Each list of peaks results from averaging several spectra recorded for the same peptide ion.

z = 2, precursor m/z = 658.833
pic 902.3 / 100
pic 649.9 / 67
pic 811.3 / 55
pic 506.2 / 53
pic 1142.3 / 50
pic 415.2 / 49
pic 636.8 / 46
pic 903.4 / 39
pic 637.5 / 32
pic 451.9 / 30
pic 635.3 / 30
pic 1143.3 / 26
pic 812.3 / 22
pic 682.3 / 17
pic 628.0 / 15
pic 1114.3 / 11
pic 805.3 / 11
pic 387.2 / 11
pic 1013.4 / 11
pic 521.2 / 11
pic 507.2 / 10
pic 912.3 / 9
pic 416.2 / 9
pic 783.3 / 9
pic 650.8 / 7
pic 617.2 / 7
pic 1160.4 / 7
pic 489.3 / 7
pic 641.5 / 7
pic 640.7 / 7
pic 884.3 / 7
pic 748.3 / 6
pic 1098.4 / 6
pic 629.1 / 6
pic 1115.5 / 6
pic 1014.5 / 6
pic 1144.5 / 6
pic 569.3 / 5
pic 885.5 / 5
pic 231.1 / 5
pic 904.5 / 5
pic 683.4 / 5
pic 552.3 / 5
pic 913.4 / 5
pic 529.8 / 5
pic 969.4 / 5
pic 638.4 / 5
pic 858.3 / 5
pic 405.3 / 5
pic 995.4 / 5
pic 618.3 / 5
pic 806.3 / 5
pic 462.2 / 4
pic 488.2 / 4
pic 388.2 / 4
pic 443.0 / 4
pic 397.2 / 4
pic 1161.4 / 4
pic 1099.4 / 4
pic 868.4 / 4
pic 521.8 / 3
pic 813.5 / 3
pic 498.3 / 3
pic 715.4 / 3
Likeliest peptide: E[Glu->pyro-Glu]FRPGIETTER
Probability: 99%
PTMs: cyclisation to pyroglutamate on E1
Monoisotopic mass: 1315.6521 Da
Matched intensity: 73%
Explained peaks: 231.1 -> a2, 387.2 -> a3 or y3-18, 397.2 -> b3-18, 405.3 -> y3, 415.2 -> b3, 416.2 -> b3 iso1, 451.9 -> y8^2, 488.2 -> y4-18, 506.2 -> y4, 507.2 -> y4 iso1, 529.8 -> y9^2, 552.3 -> b5-17, 569.3 -> b5, 617.2 -> y5-18, 635.3 -> y5, 649.9 -> precursor-18^2, 682.3 -> b6, 683.4 -> b6 iso1, 748.3 -> y6, 783.3 -> a7, 805.3 -> y7, 806.3 -> y7 iso1, 811.3 -> b7, 812.3 -> b7 iso1, 902.3 -> y8, 903.4 -> y8 iso1, 912.3 -> b8, 913.4 -> b8 iso1, 995.4 -> b9-18, 1013.4 -> b9, 1014.5 -> b9 iso1, 1142.3 -> b10, 1143.3 -> b10 iso1

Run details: Species of origin: Escherichia coli. Fragmentation mode: CID. MS2 resolution: low (0.5 m/z tolerance).